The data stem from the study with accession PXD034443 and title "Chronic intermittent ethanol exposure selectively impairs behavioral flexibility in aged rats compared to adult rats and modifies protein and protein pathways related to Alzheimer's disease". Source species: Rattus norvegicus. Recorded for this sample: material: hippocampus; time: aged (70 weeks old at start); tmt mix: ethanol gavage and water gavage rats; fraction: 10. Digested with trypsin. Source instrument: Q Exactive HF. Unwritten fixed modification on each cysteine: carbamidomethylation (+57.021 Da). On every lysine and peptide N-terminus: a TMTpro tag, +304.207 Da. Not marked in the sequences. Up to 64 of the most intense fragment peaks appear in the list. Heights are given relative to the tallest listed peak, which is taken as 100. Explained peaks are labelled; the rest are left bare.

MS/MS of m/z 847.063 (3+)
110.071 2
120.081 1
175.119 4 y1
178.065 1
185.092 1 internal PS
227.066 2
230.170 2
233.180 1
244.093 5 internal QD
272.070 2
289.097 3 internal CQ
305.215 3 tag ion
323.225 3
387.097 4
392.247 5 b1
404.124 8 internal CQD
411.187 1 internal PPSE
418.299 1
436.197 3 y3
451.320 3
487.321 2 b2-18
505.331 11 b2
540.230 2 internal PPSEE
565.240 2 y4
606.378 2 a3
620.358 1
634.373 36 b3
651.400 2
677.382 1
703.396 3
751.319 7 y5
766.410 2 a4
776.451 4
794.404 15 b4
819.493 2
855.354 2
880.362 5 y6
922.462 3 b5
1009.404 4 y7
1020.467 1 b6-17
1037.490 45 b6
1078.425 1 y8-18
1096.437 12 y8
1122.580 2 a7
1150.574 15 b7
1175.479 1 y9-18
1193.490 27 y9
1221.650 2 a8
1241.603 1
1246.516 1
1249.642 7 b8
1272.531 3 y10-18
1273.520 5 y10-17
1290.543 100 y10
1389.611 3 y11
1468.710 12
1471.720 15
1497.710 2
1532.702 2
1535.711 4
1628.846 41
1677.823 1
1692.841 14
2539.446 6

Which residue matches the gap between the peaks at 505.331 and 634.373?
The gap comes to 129.042. The residue that fits is glutamate (E), residue mass 129.043.

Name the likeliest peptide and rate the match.
SLECQDLVPPSEEWETCR - confident

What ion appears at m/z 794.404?
m/z 794.404 corresponds to b4, i.e. the first 4 residues (SLEC), charge 1+.

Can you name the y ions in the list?
y1, y3, y4, y5, y6, y7, y8, y9, y10 and y11.

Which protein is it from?
Proenkephalin-B (Pdyn, P06300), residues 47 to 64.

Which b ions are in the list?
b1, b2, b3, b4, b5, b6, b7 and b8.